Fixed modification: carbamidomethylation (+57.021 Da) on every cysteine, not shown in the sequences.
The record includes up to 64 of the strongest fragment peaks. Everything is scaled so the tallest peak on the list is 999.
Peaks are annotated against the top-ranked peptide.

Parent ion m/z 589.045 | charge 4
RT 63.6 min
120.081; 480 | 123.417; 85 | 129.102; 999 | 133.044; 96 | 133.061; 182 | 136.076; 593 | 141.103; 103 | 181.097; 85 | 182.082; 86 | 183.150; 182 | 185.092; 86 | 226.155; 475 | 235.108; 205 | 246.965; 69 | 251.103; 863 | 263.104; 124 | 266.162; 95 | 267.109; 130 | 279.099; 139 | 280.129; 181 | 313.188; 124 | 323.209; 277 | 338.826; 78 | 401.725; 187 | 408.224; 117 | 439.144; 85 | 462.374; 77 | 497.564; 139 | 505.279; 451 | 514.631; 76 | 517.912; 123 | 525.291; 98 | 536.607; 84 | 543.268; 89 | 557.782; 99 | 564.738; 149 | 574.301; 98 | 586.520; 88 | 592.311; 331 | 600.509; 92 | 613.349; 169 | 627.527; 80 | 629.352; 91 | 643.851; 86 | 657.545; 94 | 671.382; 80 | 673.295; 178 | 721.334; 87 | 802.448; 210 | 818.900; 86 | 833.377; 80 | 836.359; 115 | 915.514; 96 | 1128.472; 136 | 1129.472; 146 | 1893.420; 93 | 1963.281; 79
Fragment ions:
  133.061 y1+
  280.129 y2+
  408.224 y3+
  505.279 y4+
  592.311 y5+
  802.448 y7+
  401.725 y7++
  613.349 y11++
  279.099 b2+
  673.295 b5+
  836.359 b6+
  1128.472 b8+
  564.738 b8++
  517.912 b12+++
  263.104 y2-NH3+
  574.301 y5-H2O+
  251.103 a2+
  185.092 internal SP
  226.155 internal PK
  266.162 internal HK
  267.109 internal EH
  313.188 internal SPK
  323.209 internal PPK
  120.081 immonium F
  136.076 immonium Y
  1129.472 b8+ M+1
Call: DYEHKYYEPPKTPLSPKFN, very strong, 99%
Explained intensity: 61%
Order taken from the database: D1-Y2, E3-K5, Y7-E8, P9-T12, P13-L14

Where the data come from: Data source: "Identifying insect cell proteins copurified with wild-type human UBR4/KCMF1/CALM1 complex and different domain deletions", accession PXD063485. Sampled organism(s): Trichoplusia ni. Sample conditions: strain: High Five cells; material: purified recombinant human UBR4/KCMF1/CALM1 complex with copurified insect proteins; extract: HisTrap affinity and size-exclusion purification. Protein cleavage by Asp-N. Spectra were recorded on Orbitrap Exploris 480 using HCD fragmentation.